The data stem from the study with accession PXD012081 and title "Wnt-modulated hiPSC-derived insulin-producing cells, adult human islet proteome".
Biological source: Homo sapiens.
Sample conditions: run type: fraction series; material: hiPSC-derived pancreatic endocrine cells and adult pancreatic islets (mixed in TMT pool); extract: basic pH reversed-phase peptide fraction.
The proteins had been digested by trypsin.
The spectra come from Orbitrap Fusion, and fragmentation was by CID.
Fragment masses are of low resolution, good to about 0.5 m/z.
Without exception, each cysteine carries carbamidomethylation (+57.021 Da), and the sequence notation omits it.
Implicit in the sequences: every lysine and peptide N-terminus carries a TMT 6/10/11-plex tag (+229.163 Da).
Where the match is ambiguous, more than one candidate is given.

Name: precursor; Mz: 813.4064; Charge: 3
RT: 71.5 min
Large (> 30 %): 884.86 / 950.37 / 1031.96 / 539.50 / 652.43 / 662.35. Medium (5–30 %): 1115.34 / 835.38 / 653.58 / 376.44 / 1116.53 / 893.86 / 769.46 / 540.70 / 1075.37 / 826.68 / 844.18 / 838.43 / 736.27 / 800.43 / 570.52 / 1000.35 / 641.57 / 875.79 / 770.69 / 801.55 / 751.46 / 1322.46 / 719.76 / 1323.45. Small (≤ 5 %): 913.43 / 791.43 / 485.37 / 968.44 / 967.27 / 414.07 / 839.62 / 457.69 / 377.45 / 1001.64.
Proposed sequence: no peptide assigned
Measured neutral mass: 2437.197 Da